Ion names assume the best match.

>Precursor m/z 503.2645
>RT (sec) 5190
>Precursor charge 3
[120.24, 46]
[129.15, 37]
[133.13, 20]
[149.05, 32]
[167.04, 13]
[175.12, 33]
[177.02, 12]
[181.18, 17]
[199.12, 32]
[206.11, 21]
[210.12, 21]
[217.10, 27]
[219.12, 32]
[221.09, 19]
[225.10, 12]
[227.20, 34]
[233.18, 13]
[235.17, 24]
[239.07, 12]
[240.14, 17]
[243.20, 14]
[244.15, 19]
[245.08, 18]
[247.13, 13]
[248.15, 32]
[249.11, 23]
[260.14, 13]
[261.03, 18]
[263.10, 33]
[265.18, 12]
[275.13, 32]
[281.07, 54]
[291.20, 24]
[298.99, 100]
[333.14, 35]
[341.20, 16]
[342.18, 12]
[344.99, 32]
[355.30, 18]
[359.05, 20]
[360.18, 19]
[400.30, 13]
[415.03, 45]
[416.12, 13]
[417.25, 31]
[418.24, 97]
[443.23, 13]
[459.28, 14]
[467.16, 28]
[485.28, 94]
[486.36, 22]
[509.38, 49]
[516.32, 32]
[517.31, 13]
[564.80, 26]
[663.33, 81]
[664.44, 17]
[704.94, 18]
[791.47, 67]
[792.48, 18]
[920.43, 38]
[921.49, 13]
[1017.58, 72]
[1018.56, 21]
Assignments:
| m/z | ion |
|---|---|
| 120.24 | imm(F) |
| 175.12 | y1 |
| 219.12 | a2 |
| 247.13 | b2 |
| 417.25 | y3 |
| 509.38 | y8(2+) |
| 516.32 | y4 |
| 517.31 | y4 M+1 |
| 564.80 | y9-H2O(2+) |
| 663.33 | y5 |
| 664.44 | y5 M+1 |
| 704.94 | y11(2+) |
| 791.47 | y6 |
| 792.48 | y6 M+1 |
| 920.43 | y7 |
| 921.49 | y7 M+1 |
| 1017.58 | y8 |
| 1018.56 | y8 M+1 |
First choice: VFDEPEKFVLER [99%]
Modifications: none | Chemical formula: C70H106N16O21 | Calculated mass: 1506.7718 Da | Explained intensity: 33% | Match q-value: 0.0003 | Protein match: Fatty acid hydroperoxide lyase, chloroplastic (HPL, K4CF70) | Location: 396-407 | Species: Solanum lycopersicum | Residues whose order the peaks leave open: D3-E4, L10-E11

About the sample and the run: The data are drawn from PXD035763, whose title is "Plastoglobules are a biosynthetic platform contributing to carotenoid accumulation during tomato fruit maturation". The sample under study is from Solanum lycopersicum. Recorded for this sample: strain: Micro-Tom; material: fruit plastoglobules. enzyme=trypsin. Instrument for these spectra: Orbitrap Exploris 480. Fragments were measured at unit resolution, so match them within 0.5 m/z.